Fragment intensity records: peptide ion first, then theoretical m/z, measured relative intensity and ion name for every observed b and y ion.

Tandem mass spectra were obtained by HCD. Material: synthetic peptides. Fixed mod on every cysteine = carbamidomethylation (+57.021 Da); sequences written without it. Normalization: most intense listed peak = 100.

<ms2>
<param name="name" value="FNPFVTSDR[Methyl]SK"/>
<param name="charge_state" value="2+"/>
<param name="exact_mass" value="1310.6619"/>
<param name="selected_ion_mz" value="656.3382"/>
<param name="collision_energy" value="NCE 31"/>
<mz>262.1186 359.1714 403.7220 404.2616 477.2562 506.2398 519.2885 525.7825 582.8040 605.3082 606.3206 707.3682 806.4366 953.5051 1050.5579</mz>
<intensity>21 4 3 6 7 3 2 100 9 1 10 45 37 16 42</intensity>
<ion>"b2" "b3" "y7^2" "y3" "y8^2" "b4" "y4" "y9^2" "y10^2" "b5" "y5" "y6" "y7" "y8" "y9"</ion>
</ms2>

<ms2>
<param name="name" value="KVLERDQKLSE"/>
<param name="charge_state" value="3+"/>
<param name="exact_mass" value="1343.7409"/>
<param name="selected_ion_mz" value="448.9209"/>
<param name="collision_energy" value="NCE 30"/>
<mz>148.0604 228.1707 235.0925 348.1765 371.2163 435.2456 438.2327 476.2715 499.2931 502.7540 555.8351 559.2960 599.3511 604.3301 608.8303 869.4839</mz>
<intensity>70 4 76 5 2 10 5 2 8 9 11 98 6 2 100 16</intensity>
<ion>"y1" "b2" "y2" "y3" "b6^2" "b7^2" "y7^2" "y4" "b8^2" "y8^2" "b9^2" "y9^2" "b10^2" "y5" "y10^2" "b7"</ion>
</ms2>

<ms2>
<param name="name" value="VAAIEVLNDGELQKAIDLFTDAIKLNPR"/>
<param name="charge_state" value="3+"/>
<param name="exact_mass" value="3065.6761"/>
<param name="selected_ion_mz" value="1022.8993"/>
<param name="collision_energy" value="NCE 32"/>
<mz>171.1128 175.1190 242.1499 272.1717 314.2005 355.2340 386.2146 406.2610 463.7745 484.2766 499.2987 514.2984 583.3450 587.8326 627.3937 644.3746 696.4291 701.8881 740.4777 758.4301 776.4225 793.9487 810.4720 811.5148 857.9962 890.4780 922.0255 925.4989 926.5418 978.5675 1027.5895 1043.0887 1071.5995 1111.5630 1129.1129 1174.6578 1186.1344 1224.6471 1242.6765 1284.6996 1287.7419 1292.2107 1352.7056 1356.7319 1402.7689 1448.7926 1515.8529 1586.8900 1714.9850 1843.0436</mz>
<intensity>46 5 100 22 2 21 23 6 3 52 20 7 29 7 29 8 7 6 12 3 3 4 2 30 8 2 5 3 15 8 26 3 28 3 14 22 38 2 40 2 17 22 1 30 21 5 10 14 4 1</intensity>
<ion>"b2" "y1" "b3" "y2" "y5^2" "b4" "y3" "y7^2" "y8^2" "b5" "y4" "y9^2" "b6" "y10^2" "y5" "y11^2" "b7" "y12^2" "y6" "y13^2" "b15^2" "y14^2" "b8" "y7" "y15^2" "b17^2" "y16^2" "b9" "y8" "y17^2" "y9" "y18^2" "y19^2" "b11" "y20^2" "y10" "y21^2" "b12" "y22^2" "b24^2" "y11" "y23^2" "b13" "y24^2" "y12" "y26^2" "y13" "y14" "y15" "y16"</ion>
</ms2>

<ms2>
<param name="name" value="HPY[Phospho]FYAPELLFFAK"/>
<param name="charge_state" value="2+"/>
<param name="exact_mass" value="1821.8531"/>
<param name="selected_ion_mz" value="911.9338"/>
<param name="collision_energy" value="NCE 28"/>
<mz>147.1128 218.1499 235.1190 365.2183 478.1486 512.2867 543.2100 599.7521 625.3708 656.2941 729.8283 738.4549 843.4044 859.3174 964.5502 1035.5874 1085.4128 1311.5809 1345.7191 1458.6494 1588.7488 1605.7178</mz>
<intensity>10 13 27 17 2 17 4 20 3 19 2 3 100 21 25 10 15 13 9 13 14 3</intensity>
<ion>"y1" "y2" "b2" "y3" "b3" "y4" "b8^2" "b9^2" "y5" "b10^2" "b11^2" "y6" "y13^2" "b6" "y8" "y9" "b8" "b10" "y11" "b11" "y12" "b12"</ion>
</ms2>

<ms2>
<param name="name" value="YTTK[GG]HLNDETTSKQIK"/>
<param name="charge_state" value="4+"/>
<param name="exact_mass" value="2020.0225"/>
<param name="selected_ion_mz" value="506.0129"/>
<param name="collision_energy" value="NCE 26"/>
<mz>147.1128 260.1969 265.1183 302.1949 352.7187 373.1850 388.2554 403.2425 426.2296 429.7271 467.7638 471.9159 486.7485 516.3504 525.2773 544.2620 552.6285 582.2988 586.3111 587.9516 603.3824 608.3038 608.7833 619.9937 625.6463 638.8408 659.3071 704.4301 707.3702 745.3628 805.4778 828.4392</mz>
<intensity>4 1 15 2 2 3 1 9 3 2 8 5 2 2 4 3 9 19 100 2 7 5 6 91 1 11 3 5 8 2 3 1</intensity>
<ion>"y1" "y2" "b2" "y5^2" "y6^2" "b5^2" "y3" "y7^2" "y11^3" "b6^2" "y8^2" "y12^3" "b7^2" "y4" "y9^2" "b8^2" "y13^3" "y10^2" "y14^3" "b14^3" "y5" "b4" "b9^2" "y15^3" "b15^3" "y11^2" "b10^2" "y6" "y12^2" "b5" "y7" "y13^2"</ion>
</ms2>

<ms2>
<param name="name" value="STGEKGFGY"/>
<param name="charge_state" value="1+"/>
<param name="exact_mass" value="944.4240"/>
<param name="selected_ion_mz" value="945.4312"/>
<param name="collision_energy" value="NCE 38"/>
<mz>182.0812 189.0870 239.1026 246.1084 375.1510 386.1711 503.2460 560.2675 571.2875 700.3301 707.3359 757.3515</mz>
<intensity>26 83 45 53 43 17 6 100 92 9 19 11</intensity>
<ion>"y1" "b2" "y2" "b3" "b4" "y3" "b5" "b6" "y5" "y6" "b7" "y7"</ion>
</ms2>